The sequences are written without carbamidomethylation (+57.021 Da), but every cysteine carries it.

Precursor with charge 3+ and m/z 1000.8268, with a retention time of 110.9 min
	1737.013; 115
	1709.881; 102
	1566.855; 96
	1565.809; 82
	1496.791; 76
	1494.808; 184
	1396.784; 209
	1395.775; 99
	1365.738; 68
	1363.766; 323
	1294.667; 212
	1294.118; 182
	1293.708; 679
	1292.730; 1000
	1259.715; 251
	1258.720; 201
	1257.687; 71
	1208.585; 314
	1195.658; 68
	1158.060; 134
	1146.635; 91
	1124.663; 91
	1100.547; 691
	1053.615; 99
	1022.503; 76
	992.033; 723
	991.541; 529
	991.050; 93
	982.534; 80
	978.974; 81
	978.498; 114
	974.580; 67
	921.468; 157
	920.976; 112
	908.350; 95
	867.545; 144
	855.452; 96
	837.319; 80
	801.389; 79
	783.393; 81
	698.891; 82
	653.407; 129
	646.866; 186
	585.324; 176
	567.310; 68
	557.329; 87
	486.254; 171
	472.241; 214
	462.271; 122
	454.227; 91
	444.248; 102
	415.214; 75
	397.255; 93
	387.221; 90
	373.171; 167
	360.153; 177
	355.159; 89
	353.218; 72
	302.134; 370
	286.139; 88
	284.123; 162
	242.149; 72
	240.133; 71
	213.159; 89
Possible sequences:
#1 VSDLGITDPFDMGSAMAPAAADTIKQHLK [good]
Mass error: -4.9 ppm
Backbone bonds with an ion: 16 of 28
Precursor neutral mass: 2999.459 Da
Residues whose order the peaks leave open: V1-D3, P9-F10, G13-A15, P18-A20, A21-D22, T23-I24, K25-Q26, H27-K29
Ion assignments: internal-APA (240.133) | b3-18 (284.123) | internal-DLG (286.139) | b3 (302.134) | internal-DPF (360.153) | internal-SDLG (373.171) | a4 (387.221) | y3 (397.255) | b4 (415.214) | a5 (444.248) | b5-18 (454.227) | b5 (472.241) | a6 (557.329) | b6-18 (567.310) | b6 (585.324) | y12^2 (646.866) | y5 (653.407) | b8-18 (783.393) | b8 (801.389) | y17^2 (855.452) | y7 (867.545) | y18^2 (920.976) | y19^2 (978.498) | y9 (1053.615) | y21^2 (1100.547) | y22^2 (1158.060) | y23^2 (1208.585) | y12 (1292.730) | b26-17^2 (1294.118) | y13 (1363.766) | y14 (1494.808) | y17 (1709.881)

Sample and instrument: This one is from Bacillus atrophaeus ATCC 9372. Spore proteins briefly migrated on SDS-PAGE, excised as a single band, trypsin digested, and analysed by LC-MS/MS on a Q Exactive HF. The sample: strain: ATCC 9372; material: spores; extract: SDS-PAGE single band, trypsin digest. Digest: trypsin. Which instrument? Q Exactive HF.